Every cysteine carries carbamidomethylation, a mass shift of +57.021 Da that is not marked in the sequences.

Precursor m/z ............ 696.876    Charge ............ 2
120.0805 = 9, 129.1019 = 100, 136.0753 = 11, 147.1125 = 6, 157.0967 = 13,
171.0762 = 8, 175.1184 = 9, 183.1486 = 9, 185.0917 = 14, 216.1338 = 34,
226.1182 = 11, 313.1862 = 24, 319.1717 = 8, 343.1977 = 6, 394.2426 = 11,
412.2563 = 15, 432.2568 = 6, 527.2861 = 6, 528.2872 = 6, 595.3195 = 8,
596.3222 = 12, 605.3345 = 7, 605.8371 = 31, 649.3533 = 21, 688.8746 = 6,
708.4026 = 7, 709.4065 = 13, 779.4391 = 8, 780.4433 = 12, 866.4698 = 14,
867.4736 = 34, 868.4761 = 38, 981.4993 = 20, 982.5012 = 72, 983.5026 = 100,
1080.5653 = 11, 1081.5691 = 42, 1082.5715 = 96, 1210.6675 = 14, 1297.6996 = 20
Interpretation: PSKVDSALYLGSR
Confidence in the match: 99%
Could also be: none
Formula: C61H101N17O20
Bond coverage: 10 of 12
Matched peaks: 175.1184 y1 +R, 319.1717 y3 +GS, 432.2568 y4 +L, 595.3195 y5 +Y, 708.4026 y6 +L, 779.4391 y7 +A, 866.4698 y8 +S, 981.4993 y9 +D, 1080.5653 y10 +V, 185.0917 b2 +PS, 313.1862 b3 +K, 412.2563 b4 +V, 527.2861 b5 +D, 596.3222 y11-NH3++, 394.2426 b4-H2O, 157.0967 a2, 343.1977 internal-KVD, 136.0753 immonium Y

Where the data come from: The digesting enzyme was trypsin. For these measurements the instrument was Orbitrap Exploris 480.